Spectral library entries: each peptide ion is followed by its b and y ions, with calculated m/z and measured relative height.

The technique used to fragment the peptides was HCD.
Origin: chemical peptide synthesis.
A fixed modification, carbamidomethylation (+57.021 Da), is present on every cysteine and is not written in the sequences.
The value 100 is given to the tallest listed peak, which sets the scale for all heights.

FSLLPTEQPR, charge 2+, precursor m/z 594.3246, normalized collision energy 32
175.119 ... 1 [y1];
235.108 ... 8 [b2];
272.172 ... 2 [y2];
348.192 ... 11 [b3];
364.190 ... 12 [y6 2+];
400.230 ... 3 [y3];
420.732 ... 2 [y7 2+];
461.276 ... 1 [b4];
529.273 ... 2 [y4];
630.321 ... 4 [y5];
727.373 ... 100 [y6];
840.457 ... 10 [y7];
953.541 ... 4 [y8];
1040.573 ... 2 [y9]

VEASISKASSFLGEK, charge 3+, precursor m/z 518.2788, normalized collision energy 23
147.113 ... 1 [y1];
229.118 ... 23 [b2];
297.168 ... 1 [y5 2+];
300.155 ... 3 [b3];
333.177 ... 1 [y3];
358.203 ... 1 [b7 2+];
387.187 ... 1 [b4];
393.721 ... 1 [b8 2+];
419.719 ... 1 [y8 2+];
437.237 ... 1 [b9 2+];
446.261 ... 1 [y4];
480.753 ... 1 [b10 2+];
483.766 ... 1 [y9 2+];
500.271 ... 1 [b5];
527.282 ... 4 [y10 2+];
583.824 ... 4 [y11 2+];
587.304 ... 1 [b6];
593.329 ... 1 [y5];
627.340 ... 14 [y12 2+];
662.859 ... 100 [y13 2+];
680.361 ... 1 [y6];
715.398 ... 1 [b7];
727.380 ... 31 [y14 2+];
767.393 ... 2 [y7];
786.436 ... 1 [b8];
838.430 ... 2 [y8];
873.468 ... 1 [b9];
966.525 ... 1 [y9];
1053.557 ... 1 [y10]

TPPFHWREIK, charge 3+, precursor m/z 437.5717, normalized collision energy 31
147.113 ... 18 [y1];
199.108 ... 12 [b2];
260.197 ... 12 [y2];
434.743 ... 38 [y6 2+];
461.738 ... 3 [b7 2+];
508.277 ... 21 [y7 2+];
545.341 ... 6 [y4];
556.804 ... 100 [y8 2+];
605.330 ... 20 [y9 2+];
731.420 ... 27 [y5];
868.479 ... 27 [y6];
1015.547 ... 9 [y7];
1112.600 ... 3 [y8]

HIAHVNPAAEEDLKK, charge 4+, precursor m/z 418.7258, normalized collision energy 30
147.113 ... 24 [y1];
194.650 ... 8 [y3 2+];
230.127 ... 10 [b4 2+];
251.150 ... 13 [b2];
275.208 ... 16 [y2];
279.661 ... 7 [b5 2+];
322.187 ... 10 [b3];
336.682 ... 100 [b6 2+];
372.196 ... 4 [y10 3+];
385.209 ... 36 [b7 2+];
388.292 ... 12 [y3];
416.724 ... 2 [y7 2+];
420.727 ... 29 [b8 2+];
456.246 ... 10 [b9 2+];
459.246 ... 24 [b4];
500.769 ... 6 [y9 2+];
503.319 ... 8 [y4];
520.767 ... 2 [b10 2+];
632.361 ... 9 [y5];
672.358 ... 15 [b6];
761.404 ... 4 [y6];
832.441 ... 8 [y7];
840.448 ... 3 [b8]

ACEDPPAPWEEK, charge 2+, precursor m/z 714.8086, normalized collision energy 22
147.113 ... 3 [y1];
232.075 ... 43 [b2];
276.155 ... 4 [y2];
361.118 ... 15 [b3];
405.198 ... 3 [y3];
476.145 ... 52 [b4];
477.240 ... 12 [y8 2+];
573.197 ... 5 [b5];
679.290 ... 8 [y11 2+];
688.330 ... 31 [y5];
741.287 ... 19 [b7];
759.367 ... 2 [y6];
856.420 ... 15 [y7];
953.473 ... 100 [y8];
1024.419 ... 2 [b9];
1068.500 ... 19 [y9];
1153.462 ... 3 [b10];
1197.542 ... 22 [y10];
1282.505 ... 2 [b11]

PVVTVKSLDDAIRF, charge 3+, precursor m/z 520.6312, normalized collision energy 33
166.086 ... 3 [y1];
197.128 ... 87 [b2];
296.197 ... 17 [b3];
311.171 ... 1 [y5 2+];
312.708 ... 1 [b6 2+];
322.187 ... 8 [y2];
356.224 ... 4 [b7 2+];
397.245 ... 10 [b4];
412.766 ... 2 [b8 2+];
425.227 ... 1 [y7 2+];
435.271 ... 8 [y3];
470.279 ... 2 [b9 2+];
496.313 ... 3 [b5];
506.309 ... 27 [y4];
527.793 ... 1 [b10 2+];
532.790 ... 51 [y9 2+];
563.311 ... 1 [b11 2+];
582.325 ... 20 [y10 2+];
621.336 ... 34 [y5];
632.848 ... 41 [y11 2+];
682.383 ... 100 [y12 2+];
711.440 ... 2 [b7];
731.917 ... 30 [y13 2+];
736.362 ... 40 [y6];
849.446 ... 22 [y7];
936.479 ... 65 [y8];
1064.573 ... 24 [y9];
1163.642 ... 6 [y10];
1264.690 ... 4 [y11]

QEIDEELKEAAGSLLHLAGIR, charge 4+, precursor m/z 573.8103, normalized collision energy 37
175.119 ... 19 [y1];
258.108 ... 10 [b2];
288.203 ... 2 [y2];
333.706 ... 64 [y6 2+];
345.224 ... 18 [y3];
390.248 ... 12 [y7 2+];
416.262 ... 78 [y4];
446.790 ... 4 [y8 2+];
479.284 ... 8 [y14 3+];
490.306 ... 8 [y9 2+];
516.979 ... 4 [y15 3+];
518.817 ... 25 [y10 2+];
529.346 ... 93 [y5];
554.335 ... 31 [y11 2+];
589.854 ... 30 [y12 2+];
603.007 ... 6 [y17 3+];
641.350 ... 28 [y18 3+];
654.375 ... 34 [y13 2+];
666.405 ... 100 [y6];
679.044 ... 6 [y19 3+];
718.423 ... 24 [y14 2+];
774.965 ... 6 [y15 2+];
779.489 ... 39 [y7];
892.573 ... 9 [y8];
979.605 ... 5 [y9];
1036.626 ... 15 [y10];
1107.663 ... 6 [y11];
1178.700 ... 6 [y12];
1307.743 ... 3 [y13]

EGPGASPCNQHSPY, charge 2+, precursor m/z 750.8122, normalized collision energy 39
182.081 ... 4 [y1];
187.071 ... 6 [b2];
279.134 ... 100 [y2];
284.124 ... 1 [b3];
341.146 ... 3 [b4];
366.166 ... 23 [y3];
412.183 ... 5 [b5];
499.215 ... 3 [b6];
501.709 ... 3 [y8 2+];
503.225 ... 10 [y4];
545.225 ... 1 [y9 2+];
609.254 ... 17 [y11 2+];
631.283 ... 1 [y5];
657.780 ... 1 [y12 2+];
745.326 ... 2 [y6];
870.341 ... 1 [b9];
905.357 ... 2 [y7];
1002.410 ... 8 [y8];
1089.442 ... 3 [y9];
1160.479 ... 1 [y10];
1217.500 ... 1 [y11]

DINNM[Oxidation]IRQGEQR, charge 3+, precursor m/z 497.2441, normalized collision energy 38
175.119 ... 70 [y1];
229.118 ... 15 [b2];
303.178 ... 100 [y2];
387.204 ... 28 [y6 2+];
443.746 ... 34 [y7 2+];
489.242 ... 24 [y4];
517.264 ... 9 [y8 2+];
574.285 ... 19 [y9 2+];
617.300 ... 34 [y5];
631.307 ... 64 [y10 2+]

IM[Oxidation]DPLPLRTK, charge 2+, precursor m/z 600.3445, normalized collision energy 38
147.113 ... 18 [y1];
261.127 ... 8 [b2];
376.154 ... 9 [b3];
614.398 ... 43 [y5];
727.482 ... 5 [y6];
824.535 ... 100 [y7];
939.562 ... 13 [y8]

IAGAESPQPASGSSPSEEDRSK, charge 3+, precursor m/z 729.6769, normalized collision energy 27
185.128 ... 31 [b2];
242.150 ... 18 [b3];
313.187 ... 11 [b4];
390.246 ... 3 [y3];
442.230 ... 7 [b5];
474.225 ... 11 [y8 2+];
505.273 ... 2 [y4];
517.741 ... 3 [y9 2+];
529.262 ... 7 [b6];
561.257 ... 2 [y10 2+];
589.768 ... 3 [y11 2+];
633.284 ... 3 [y12 2+];
634.315 ... 2 [y5];
668.802 ... 2 [y13 2+];
717.329 ... 48 [y14 2+];
754.373 ... 8 [b8];
781.358 ... 4 [y15 2+];
829.884 ... 100 [y16 2+];
873.400 ... 74 [y17 2+];
937.922 ... 45 [y18 2+];
947.443 ... 11 [y8];
973.440 ... 13 [y19 2+];
1001.951 ... 92 [y20 2+];
1034.475 ... 3 [y9];
1037.470 ... 29 [y21 2+];
1153.548 ... 2 [b13];
1178.528 ... 3 [y11];
1265.560 ... 6 [y12];
1433.650 ... 12 [y14]

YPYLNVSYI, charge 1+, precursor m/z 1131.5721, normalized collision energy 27
261.123 ... 32 [b2];
295.165 ... 4 [y2];
382.197 ... 5 [y3];
424.187 ... 38 [b3];
537.271 ... 32 [b4];
595.309 ... 4 [y5];
651.314 ... 58 [b5];
750.382 ... 100 [b6];
837.414 ... 36 [b7];
968.509 ... 11 [y8];
1000.477 ... 19 [b8]

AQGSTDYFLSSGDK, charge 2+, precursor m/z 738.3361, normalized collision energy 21
147.113 ... 2 [y1];
200.103 ... 99 [b2];
257.124 ... 18 [b3];
262.140 ... 1 [y2];
319.161 ... 6 [y3];
344.156 ... 12 [b4];
406.193 ... 12 [y4];
445.204 ... 4 [b5];
493.225 ... 29 [y5];
560.231 ... 7 [b6];
566.761 ... 1 [y10 2+];
606.309 ... 16 [y6];
610.278 ... 1 [y11 2+];
638.788 ... 5 [y12 2+];
702.818 ... 22 [y13 2+];
723.294 ... 6 [b7];
753.378 ... 21 [y7];
870.363 ... 4 [b8];
916.441 ... 13 [y8];
983.447 ... 6 [b9];
1031.468 ... 14 [y9];
1070.479 ... 2 [b10];
1132.516 ... 20 [y10];
1157.511 ... 1 [b11];
1219.548 ... 12 [y11];
1276.569 ... 100 [y12];
1329.559 ... 1 [b13]